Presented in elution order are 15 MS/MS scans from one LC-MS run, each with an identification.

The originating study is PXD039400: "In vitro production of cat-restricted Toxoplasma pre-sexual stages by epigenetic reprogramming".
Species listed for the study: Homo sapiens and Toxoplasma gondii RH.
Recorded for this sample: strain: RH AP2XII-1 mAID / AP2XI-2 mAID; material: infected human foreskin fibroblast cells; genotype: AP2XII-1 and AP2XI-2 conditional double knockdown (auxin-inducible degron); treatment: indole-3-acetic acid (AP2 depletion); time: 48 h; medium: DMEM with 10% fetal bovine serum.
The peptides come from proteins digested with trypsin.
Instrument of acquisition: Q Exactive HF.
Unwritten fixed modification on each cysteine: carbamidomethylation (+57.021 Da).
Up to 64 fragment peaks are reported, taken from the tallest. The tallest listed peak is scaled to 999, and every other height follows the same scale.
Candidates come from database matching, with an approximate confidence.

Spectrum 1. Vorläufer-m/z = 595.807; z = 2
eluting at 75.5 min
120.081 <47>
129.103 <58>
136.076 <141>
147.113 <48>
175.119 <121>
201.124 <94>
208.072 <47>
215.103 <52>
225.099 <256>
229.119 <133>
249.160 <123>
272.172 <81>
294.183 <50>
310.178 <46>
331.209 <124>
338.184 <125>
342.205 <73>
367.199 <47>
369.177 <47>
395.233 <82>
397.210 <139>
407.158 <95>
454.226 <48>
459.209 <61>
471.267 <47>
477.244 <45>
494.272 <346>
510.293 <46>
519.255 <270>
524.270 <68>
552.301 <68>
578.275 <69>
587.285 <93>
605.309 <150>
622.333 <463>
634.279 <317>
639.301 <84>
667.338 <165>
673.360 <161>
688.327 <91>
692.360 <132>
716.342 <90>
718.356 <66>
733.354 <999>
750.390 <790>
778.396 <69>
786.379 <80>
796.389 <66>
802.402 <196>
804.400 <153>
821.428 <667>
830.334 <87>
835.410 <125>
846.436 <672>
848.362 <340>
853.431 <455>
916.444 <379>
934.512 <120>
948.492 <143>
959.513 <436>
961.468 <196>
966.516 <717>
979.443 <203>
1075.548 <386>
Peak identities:
* 147.113 = y(1) +K
* 395.233 = y(3) +FT
* 524.270 = y(4) +E
* 639.301 = y(5) +D
* 853.431 = y(7) +TL
* 966.516 = y(8) +L
* 552.301 = y(9)++ +H
* 225.099 = b(2) +SH
* 338.184 = b(3) +L
* 667.338 = b(6) +TLD
* 796.389 = b(7) +E
* 129.103 = y(1)-H2O
* 459.209 = internal-TLDE
* 120.081 = immonium F
Likeliest peptide: SHLTLDEFTK (confidence 98%)
Another precursor seems to contribute: VDATEESDLAQQYGVR/3 at m/z 594.28, with y(1) 175.119, b(2) 215.103, y(3) 331.209, y(4) 494.272, y(5) 622.333, y(6) 750.390, y(7) 821.428, y(8) 934.512

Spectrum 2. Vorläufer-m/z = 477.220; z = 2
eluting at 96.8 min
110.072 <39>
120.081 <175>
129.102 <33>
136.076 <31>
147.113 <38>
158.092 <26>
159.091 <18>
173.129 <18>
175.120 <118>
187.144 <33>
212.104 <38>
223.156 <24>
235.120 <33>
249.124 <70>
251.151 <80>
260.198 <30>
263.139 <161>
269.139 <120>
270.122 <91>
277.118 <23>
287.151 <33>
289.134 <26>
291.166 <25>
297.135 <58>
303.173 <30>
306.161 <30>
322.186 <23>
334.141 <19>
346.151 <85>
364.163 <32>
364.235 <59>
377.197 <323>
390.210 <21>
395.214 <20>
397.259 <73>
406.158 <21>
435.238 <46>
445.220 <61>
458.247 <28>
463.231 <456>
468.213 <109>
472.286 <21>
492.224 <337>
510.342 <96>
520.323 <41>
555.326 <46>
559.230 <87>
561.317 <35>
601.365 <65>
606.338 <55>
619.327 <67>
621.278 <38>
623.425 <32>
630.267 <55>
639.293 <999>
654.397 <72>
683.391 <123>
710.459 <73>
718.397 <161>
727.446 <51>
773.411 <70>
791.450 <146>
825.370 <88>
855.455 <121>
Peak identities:
* 175.120 = y(1) +R
* 306.161 = y(2) +M
* 377.197 = y(3) +A
* 492.224 = y(4) +D
* 639.293 = y(5) +F
* 825.370 = y(6) +W
* 158.092 = y(1)-NH3
* 289.134 = y(2)-NH3
* 621.278 = y(5)-H2O
* 297.135 = b(2)-H2O
* 559.230 = b(4)-H2O
* 630.267 = b(5)-H2O
* 287.151 = a(2)
* 468.213 = parent-H2O++
* 334.141 = internal-FDA
* 120.081 = immonium F
* 159.091 = immonium W
Likeliest peptide: QWFDAMR (confidence 99%)

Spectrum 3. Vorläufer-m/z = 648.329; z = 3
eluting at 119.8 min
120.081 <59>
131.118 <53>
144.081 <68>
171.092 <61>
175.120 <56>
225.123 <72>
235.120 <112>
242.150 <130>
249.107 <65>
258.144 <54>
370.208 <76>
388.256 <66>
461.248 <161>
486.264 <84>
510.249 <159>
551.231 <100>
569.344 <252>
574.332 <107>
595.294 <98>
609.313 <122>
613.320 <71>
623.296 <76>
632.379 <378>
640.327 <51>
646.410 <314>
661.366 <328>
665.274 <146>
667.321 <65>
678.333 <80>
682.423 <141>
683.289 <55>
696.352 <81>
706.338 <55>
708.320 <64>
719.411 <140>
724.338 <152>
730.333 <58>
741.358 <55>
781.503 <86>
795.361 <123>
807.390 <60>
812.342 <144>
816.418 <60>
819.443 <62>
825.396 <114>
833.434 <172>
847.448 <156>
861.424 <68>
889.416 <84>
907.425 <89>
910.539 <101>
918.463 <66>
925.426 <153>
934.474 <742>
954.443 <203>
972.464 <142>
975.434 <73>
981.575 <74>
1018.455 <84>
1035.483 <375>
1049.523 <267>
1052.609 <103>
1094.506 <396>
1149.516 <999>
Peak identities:
* 388.256 = y(3) +LQK
* 632.379 = y(5) +PF
* 719.411 = y(6) +S
* 1049.523 = y(9) +SEN
* 667.321 = b(6)
* 258.144 = a(3)
* 120.081 = immonium F
Likeliest peptide: IGDPHFQVSENSPFLQK (confidence 90%)
Another precursor seems to contribute: EIAAEVLPISPR/2 at m/z 647.87, with y(1) 175.120, y(5) 569.344, b(6) 613.320, y(6) 682.423, y(8) 910.539, y(9) 981.575, y(10) 1052.609

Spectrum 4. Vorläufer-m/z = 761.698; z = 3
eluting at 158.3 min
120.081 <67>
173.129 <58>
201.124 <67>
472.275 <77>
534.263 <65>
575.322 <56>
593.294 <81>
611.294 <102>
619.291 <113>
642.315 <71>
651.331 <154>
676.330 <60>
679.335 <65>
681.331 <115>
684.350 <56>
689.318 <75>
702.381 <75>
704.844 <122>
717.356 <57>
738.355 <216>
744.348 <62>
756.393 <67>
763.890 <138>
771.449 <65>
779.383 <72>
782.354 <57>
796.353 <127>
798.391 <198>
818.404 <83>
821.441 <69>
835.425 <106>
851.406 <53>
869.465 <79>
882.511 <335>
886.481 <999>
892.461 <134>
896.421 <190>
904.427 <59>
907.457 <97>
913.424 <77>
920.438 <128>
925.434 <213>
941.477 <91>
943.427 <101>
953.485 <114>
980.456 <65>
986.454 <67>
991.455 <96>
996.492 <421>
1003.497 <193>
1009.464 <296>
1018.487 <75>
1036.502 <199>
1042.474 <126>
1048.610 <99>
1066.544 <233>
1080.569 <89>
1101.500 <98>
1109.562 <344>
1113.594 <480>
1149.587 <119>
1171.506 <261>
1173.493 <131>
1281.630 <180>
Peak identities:
* 651.331 = y(7)
* 798.391 = y(8) +F
* 913.424 = y(9) +D
* 1042.474 = y(10) +E
* 1171.506 = y(11) +E
* 771.449 = b(7)
* 886.481 = b(8) +D
* 869.465 = b(8)-NH3
* 851.406 = b(15)-H2O++
* 1009.464 = b(19)-H2O++
* 120.081 = immonium F
Likeliest peptide: RPGLLSFDPEEEDFSSAASTK (confidence 90%)

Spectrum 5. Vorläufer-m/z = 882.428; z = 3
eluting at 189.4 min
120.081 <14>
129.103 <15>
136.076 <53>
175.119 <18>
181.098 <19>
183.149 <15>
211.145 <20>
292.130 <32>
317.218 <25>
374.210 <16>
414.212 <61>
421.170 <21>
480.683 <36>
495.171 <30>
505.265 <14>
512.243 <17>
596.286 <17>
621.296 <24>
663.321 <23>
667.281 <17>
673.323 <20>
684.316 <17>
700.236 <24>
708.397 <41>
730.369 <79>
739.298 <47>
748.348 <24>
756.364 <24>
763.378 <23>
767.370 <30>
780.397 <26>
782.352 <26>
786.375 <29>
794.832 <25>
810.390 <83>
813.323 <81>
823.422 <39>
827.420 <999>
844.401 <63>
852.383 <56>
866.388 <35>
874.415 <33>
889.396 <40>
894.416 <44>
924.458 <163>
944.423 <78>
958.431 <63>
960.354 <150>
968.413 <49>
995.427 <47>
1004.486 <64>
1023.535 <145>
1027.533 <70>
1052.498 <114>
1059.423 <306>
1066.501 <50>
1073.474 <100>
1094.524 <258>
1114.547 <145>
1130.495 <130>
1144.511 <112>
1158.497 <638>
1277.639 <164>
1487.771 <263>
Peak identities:
* 175.119 = y(1) +R
* 730.369 = y(6)
* 827.420 = y(7) +P
* 414.212 = y(7)++
* 1027.533 = y(9) +SL
* 1277.639 = y(11) +YS
* 1487.771 = y(13) +PL
* 700.236 = b(6)
* 813.323 = b(7) +L
* 960.354 = b(8) +M[Oxidation]
* 480.683 = b(8)++
* 1059.423 = b(9) +V
* 1158.497 = b(10) +V
* 810.390 = y(7)-NH3
* 505.265 = y(9)-H2O++
* 995.427 = b(9)-CH4SO
* 1130.495 = a(10)
* 183.149 = internal-PL-CO
* 211.145 = internal-PL
* 374.210 = internal-PLY
* 136.076 = immonium Y
Likeliest peptide: HSECGELM[Oxidation]VVPLYSSLPPAMQQR (confidence 99%)
Another precursor seems to contribute: YQEYISAHEQDALAVTDYDILGK/3 at m/z 881.43, with b(2) 292.130, y(3) 317.218, b(3) 421.170, y(6) 708.397, y(7) 823.422, y(9) 1023.535

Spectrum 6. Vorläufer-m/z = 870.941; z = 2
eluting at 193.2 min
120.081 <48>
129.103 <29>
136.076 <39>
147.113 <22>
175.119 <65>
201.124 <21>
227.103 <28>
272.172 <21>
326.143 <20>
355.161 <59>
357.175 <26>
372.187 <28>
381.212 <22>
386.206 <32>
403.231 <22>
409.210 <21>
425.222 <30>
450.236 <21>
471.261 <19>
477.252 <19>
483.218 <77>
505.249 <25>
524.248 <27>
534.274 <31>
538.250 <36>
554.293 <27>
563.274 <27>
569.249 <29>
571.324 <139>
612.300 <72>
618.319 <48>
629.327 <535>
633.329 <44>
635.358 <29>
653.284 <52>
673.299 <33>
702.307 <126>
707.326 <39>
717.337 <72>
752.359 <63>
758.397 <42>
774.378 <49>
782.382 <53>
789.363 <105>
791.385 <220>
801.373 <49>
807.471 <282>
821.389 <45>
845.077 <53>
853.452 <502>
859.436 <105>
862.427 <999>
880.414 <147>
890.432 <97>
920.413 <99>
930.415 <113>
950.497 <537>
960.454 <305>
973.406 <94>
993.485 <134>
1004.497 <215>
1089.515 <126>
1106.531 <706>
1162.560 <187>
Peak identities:
* 175.119 = y(1) +R
* 635.358 = y(5)
* 950.497 = y(8) +SVE
* 791.385 = b(7)
* 1106.531 = b(10) +SVE
* 960.454 = b(9)-NH3
* 862.427 = parent-NH3++
* 120.081 = immonium F
Likeliest peptide: RFGFAPDSVELFAER (confidence 85%); else something else (confidence 15%)

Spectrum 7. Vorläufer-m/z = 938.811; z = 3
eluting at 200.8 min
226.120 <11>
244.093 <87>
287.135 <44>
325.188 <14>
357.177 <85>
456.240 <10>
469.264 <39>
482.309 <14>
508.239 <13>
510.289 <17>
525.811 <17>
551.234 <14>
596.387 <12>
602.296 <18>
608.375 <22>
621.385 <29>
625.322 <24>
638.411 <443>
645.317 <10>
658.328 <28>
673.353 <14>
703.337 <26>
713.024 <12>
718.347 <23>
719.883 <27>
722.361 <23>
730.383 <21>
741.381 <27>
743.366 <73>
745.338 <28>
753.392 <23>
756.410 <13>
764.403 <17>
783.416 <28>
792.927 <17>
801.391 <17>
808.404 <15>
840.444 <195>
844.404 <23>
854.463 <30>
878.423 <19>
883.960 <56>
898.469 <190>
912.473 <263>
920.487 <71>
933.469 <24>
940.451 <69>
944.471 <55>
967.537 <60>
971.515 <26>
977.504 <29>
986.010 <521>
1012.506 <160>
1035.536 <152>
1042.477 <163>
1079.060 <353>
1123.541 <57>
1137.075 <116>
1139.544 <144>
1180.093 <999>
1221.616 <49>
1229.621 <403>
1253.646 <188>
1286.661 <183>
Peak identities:
* 638.411 = y(5)
* 469.264 = y(8)++ +PSD
* 525.811 = y(9)++ +L
* 719.883 = y(13)++
* 840.444 = y(16)++ +PGS
* 883.960 = y(17)++ +S
* 912.473 = y(18)++ +G
* 986.010 = y(19)++ +F
* 1035.536 = y(20)++ +V
* 1079.060 = y(21)++ +S
* 1180.093 = y(23)++ +SD
* 1229.621 = y(24)++ +V
* 244.093 = b(2) +DQ
* 357.177 = b(3) +L
* 456.240 = b(4) +V
* 745.338 = b(7) +SDS
* 844.404 = b(8) +V
* 621.385 = y(5)-NH3
* 920.487 = y(8)-NH3
* 783.416 = y(15)-NH3++
* 977.504 = y(19)-NH3++
* 226.120 = internal-GPA
Likeliest peptide: DQLVSDSVFGSPGSGPAYLPSDPLRPR (confidence 99%)
Another precursor seems to contribute: GPLEEVLQNPAGYSLYK/2 at m/z 939.49, with y(4) 510.289, b(6) 625.322, y(5) 673.353, y(8) 898.469, y(9) 1012.506, y(11) 1253.646

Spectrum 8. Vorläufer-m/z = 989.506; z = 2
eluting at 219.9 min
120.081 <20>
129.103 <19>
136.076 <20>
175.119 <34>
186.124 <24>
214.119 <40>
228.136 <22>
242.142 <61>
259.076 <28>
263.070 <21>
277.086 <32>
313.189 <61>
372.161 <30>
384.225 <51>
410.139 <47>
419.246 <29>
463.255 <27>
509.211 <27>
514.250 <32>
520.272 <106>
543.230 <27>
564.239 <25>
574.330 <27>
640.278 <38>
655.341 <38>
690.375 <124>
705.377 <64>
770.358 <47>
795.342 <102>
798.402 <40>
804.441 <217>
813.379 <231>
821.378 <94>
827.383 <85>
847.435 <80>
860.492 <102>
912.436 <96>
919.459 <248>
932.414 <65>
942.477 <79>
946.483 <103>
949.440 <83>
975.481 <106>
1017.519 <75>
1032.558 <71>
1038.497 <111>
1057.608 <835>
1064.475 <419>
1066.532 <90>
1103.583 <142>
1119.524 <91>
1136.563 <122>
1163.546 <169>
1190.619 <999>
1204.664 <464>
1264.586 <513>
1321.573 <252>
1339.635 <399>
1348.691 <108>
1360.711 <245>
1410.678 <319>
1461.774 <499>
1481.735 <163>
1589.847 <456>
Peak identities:
* 463.255 = y(4)
* 520.272 = y(5) +G
* 690.375 = y(7) +GL
* 860.492 = y(9) +GL
* 1339.635 = y(13)
* 1410.678 = y(14) +A
* 214.119 = b(2) +NV
* 313.189 = b(3) +V
* 384.225 = b(4) +A
* 129.103 = y(1)-H2O
* 1264.586 = y(12)-H2O
* 186.124 = a(2)
* 120.081 = immonium F
Likeliest peptide: NVVALAAGFCDGLGLGTNTK (confidence 90%)
Another precursor seems to contribute: EM[Oxidation]IQTGISAIDVMNSVVR/2 at m/z 990.00, with y(1) 175.119, b(2) 277.086, y(5) 574.330, y(6) 705.377, y(7) 804.441, y(9) 1032.558, y(11) 1190.619, y(14) 1461.774, y(15) 1589.847

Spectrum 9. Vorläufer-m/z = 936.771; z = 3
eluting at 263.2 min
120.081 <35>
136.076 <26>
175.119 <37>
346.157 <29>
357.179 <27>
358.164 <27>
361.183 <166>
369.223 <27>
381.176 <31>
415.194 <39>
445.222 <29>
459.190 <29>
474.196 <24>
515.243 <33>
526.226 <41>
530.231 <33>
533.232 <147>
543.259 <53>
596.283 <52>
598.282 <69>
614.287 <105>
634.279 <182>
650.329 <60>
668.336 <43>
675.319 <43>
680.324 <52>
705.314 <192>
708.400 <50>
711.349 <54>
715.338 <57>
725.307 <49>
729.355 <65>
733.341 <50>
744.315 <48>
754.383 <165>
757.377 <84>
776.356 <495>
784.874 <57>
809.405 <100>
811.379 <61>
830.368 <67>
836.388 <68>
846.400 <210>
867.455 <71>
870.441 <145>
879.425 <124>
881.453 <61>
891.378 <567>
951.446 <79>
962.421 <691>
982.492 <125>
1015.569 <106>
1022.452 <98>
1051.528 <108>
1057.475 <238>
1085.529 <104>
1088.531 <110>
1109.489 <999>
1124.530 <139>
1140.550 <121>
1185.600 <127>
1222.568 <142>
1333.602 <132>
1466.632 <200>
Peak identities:
* 175.119 = y(1) +R
* 361.183 = y(3) +GE
* 533.232 = y(5) +GD
* 634.279 = y(6) +T
* 705.314 = y(7) +A
* 776.356 = y(8) +A
* 891.378 = y(9) +D
* 962.421 = y(10) +A
* 1109.489 = y(11) +F
* 1222.568 = y(12) +L
* 1466.632 = y(14) +DE
* 415.194 = b(5)
* 543.259 = b(6) +Q
* 614.287 = b(7) +A
* 830.368 = b(9) +SE
* 1057.475 = b(11) +QV
* 459.190 = y(4)-NH3
* 1333.602 = y(13)-H2O
* 725.307 = y(14)-NH3++
* 1124.530 = y(22)-H2O++
* 526.226 = b(6)-NH3
* 596.283 = b(7)-H2O
* 357.179 = internal-EQV
* 120.081 = immonium F
Likeliest peptide: SAANAQASEQVATLDELFADAATGDGER (confidence 99%)

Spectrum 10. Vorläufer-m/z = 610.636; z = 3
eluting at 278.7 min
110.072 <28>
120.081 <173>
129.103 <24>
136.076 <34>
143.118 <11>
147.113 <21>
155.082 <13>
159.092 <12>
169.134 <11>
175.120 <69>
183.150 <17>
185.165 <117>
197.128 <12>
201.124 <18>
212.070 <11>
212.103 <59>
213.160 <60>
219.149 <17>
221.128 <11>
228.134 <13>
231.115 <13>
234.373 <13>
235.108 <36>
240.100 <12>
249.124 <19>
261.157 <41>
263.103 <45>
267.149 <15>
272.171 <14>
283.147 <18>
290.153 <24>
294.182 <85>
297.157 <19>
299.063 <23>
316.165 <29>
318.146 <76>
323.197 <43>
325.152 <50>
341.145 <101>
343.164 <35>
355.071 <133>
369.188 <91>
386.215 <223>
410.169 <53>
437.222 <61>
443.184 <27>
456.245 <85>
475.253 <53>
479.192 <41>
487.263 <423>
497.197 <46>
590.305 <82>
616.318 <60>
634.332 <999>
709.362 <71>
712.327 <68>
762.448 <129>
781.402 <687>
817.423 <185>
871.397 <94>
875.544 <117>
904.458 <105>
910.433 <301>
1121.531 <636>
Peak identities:
* 175.120 = y(1) +R
* 386.215 = y(3) +PN
* 487.263 = y(4) +T
* 634.332 = y(5) +F
* 781.402 = y(6) +F
* 910.433 = y(7) +E
* 1121.531 = y(9) +PN
* 213.160 = b(2) +LV
* 475.253 = b(4) +FD
* 709.362 = b(6) +FS
* 369.188 = y(3)-NH3
* 616.318 = y(5)-H2O
* 185.165 = a(2)
* 212.103 = internal-PN
* 221.128 = internal-FT-CO
* 231.115 = internal-FT-H2O
* 235.108 = internal-FS
* 249.124 = internal-FT
* 263.103 = internal-FD
* 341.145 = internal-PNE
* 410.169 = internal-FDF
* 120.081 = immonium F
Likeliest peptide: LVFDFSPNEFFTPNR (confidence 99%)

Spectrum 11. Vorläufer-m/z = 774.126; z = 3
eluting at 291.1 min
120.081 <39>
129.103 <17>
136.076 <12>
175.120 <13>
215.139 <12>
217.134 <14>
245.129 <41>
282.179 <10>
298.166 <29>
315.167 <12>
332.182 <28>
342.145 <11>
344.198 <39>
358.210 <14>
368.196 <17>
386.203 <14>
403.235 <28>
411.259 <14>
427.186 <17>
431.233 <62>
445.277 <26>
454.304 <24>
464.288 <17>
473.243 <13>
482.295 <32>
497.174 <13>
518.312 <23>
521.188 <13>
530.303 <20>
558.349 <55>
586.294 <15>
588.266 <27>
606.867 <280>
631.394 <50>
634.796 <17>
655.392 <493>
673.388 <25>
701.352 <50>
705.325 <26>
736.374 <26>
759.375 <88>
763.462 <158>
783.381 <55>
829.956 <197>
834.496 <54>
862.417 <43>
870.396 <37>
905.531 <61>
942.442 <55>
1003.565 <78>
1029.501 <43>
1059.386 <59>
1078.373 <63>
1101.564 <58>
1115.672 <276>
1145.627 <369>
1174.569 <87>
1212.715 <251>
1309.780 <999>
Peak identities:
* 175.120 = y(1) +R
* 763.462 = y(6)
* 834.496 = y(7) +A
* 905.531 = y(8) +A
* 1115.672 = y(10) +PL
* 1212.715 = y(11) +P
* 606.867 = y(11)++
* 1309.780 = y(12) +P
* 655.392 = y(12)++
* 431.233 = b(4)
* 530.303 = b(5) +V
* 403.235 = a(4)
* 217.134 = internal-PF-CO
* 245.129 = internal-PF
* 344.198 = internal-PFV
* 368.196 = internal-AAPQ
* 411.259 = internal-PLSL
* 120.081 = immonium F
Likeliest peptide: VSPFVPLSLAPPPLAAPQLLHR (confidence 90%)

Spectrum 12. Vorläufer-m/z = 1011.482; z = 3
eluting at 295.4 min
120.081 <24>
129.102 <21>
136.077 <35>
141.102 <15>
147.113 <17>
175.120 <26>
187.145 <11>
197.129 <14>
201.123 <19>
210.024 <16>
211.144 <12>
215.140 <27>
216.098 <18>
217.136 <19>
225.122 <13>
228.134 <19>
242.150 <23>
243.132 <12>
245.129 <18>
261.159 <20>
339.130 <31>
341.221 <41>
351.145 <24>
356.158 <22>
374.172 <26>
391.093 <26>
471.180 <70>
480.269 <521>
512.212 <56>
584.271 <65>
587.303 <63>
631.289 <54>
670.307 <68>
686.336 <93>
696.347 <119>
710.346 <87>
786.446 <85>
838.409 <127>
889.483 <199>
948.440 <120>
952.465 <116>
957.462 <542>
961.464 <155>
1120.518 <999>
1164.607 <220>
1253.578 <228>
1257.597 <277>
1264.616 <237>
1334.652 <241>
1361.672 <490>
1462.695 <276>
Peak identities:
* 175.120 = y(1) +R
* 480.269 = y(4) +PHA
* 696.347 = y(6) +TD
* 957.462 = y(8) +FN
* 1120.518 = y(9) +Y
* 1334.652 = y(11) +TL
* 1462.695 = y(12) +Q
* 216.098 = b(2) +QS
* 374.172 = b(4) +SA
* 356.158 = b(4)-H2O
* 471.180 = b(5)-H2O
* 187.145 = internal-TL-CO
* 197.129 = internal-TL-H2O
* 215.140 = internal-TL
* 228.134 = internal-VQ
* 242.150 = internal-LQ
* 512.212 = internal-PGGQGD
* 120.081 = immonium F
* 136.077 = immonium Y
Likeliest peptide: QSSADPGGQGDVVQMLQTLYFNTDPHAR (confidence 90%)

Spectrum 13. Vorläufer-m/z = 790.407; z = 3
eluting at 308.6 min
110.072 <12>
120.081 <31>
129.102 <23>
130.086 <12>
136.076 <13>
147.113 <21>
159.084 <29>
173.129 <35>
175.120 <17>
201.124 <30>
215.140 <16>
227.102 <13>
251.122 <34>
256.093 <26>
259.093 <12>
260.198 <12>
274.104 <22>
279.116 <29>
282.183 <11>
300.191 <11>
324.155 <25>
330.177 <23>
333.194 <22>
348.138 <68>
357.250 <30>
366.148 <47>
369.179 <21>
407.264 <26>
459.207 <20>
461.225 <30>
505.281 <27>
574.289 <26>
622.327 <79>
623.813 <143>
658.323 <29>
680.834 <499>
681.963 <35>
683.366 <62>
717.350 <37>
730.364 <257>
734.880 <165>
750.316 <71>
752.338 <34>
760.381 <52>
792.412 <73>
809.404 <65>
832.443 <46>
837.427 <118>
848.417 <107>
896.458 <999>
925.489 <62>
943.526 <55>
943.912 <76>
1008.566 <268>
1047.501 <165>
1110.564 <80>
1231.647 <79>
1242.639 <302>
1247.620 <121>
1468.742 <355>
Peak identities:
* 147.113 = y(1) +K
* 333.194 = y(2) +W
* 683.366 = y(5) +HNV
* 943.526 = y(7) +FL
* 1242.639 = y(10) +EAV
* 1468.742 = y(12) +PE
* 734.880 = y(12)++
* 896.458 = y(15)++ +PPE
* 279.116 = b(2) +MF
* 366.148 = b(3) +S
* 129.102 = y(1)-H2O
* 130.086 = y(1)-NH3
* 1110.564 = y(19)-H2O++
* 348.138 = b(3)-H2O
* 461.225 = b(4)-H2O
* 251.122 = a(2)
* 173.129 = internal-SL-CO
* 201.124 = internal-SL
* 227.102 = internal-PE
* 259.093 = internal-EE
* 282.183 = internal-SLV-H2O
* 300.191 = internal-SLV
* 324.155 = internal-PPE
* 407.264 = internal-LVPP
* 110.072 = immonium H
* 120.081 = immonium F
Likeliest peptide: MFSLVPPEPEEAVFLHNVWK (confidence 90%)

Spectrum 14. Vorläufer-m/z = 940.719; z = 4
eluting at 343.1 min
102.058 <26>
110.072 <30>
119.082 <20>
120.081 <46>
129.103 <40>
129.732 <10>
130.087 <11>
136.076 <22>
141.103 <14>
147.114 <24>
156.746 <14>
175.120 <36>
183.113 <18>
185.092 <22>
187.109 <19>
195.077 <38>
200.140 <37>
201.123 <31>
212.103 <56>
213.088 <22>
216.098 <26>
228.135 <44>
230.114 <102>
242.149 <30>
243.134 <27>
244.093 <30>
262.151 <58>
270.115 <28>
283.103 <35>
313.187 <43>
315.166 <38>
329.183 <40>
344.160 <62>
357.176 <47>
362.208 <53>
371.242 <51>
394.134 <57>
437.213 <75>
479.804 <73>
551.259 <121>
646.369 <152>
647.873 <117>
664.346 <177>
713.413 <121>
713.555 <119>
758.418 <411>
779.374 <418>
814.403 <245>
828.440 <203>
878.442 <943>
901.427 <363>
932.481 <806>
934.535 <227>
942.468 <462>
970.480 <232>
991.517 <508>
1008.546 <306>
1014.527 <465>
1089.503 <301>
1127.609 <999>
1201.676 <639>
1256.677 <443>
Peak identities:
* 147.114 = y(1) +K
* 362.208 = y(3) +SQ
* 814.403 = y(7)
* 901.427 = y(8) +S
* 1014.527 = y(9) +L
* 1127.609 = y(10) +L
* 758.418 = y(13)++ +LFQ
* 230.114 = b(2) +TQ
* 344.160 = b(3) +N
* 129.103 = y(1)-H2O
* 130.087 = y(1)-NH3
* 212.103 = b(2)-H2O
* 213.088 = b(2)-NH3
* 329.183 = internal-QLS
* 357.176 = internal-DQL
* 110.072 = immonium H
* 120.081 = immonium F
Likeliest peptide: TQNTQDQLSPQDEKLEM[Oxidation]ELLFQLLSHLSDSQK (confidence 90%)

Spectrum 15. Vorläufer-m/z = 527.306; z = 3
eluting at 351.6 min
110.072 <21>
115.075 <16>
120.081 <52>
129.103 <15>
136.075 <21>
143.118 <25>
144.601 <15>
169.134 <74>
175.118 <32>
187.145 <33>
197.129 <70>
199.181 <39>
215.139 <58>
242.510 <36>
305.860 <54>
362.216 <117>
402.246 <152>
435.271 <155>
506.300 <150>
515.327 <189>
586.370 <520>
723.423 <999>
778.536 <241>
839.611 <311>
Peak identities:
* 175.118 = y(1) +R
* 402.246 = y(3) +VQ
* 515.327 = y(4) +L
* 586.370 = y(5) +A
* 723.423 = y(6) +H
* 362.216 = y(6)++
* 169.134 = internal-PV-CO
* 197.129 = internal-PV
* 435.271 = internal-LHAL
* 110.072 = immonium H
* 120.081 = immonium F
Likeliest peptide: ASPVLEFLHALVQR (confidence 90%)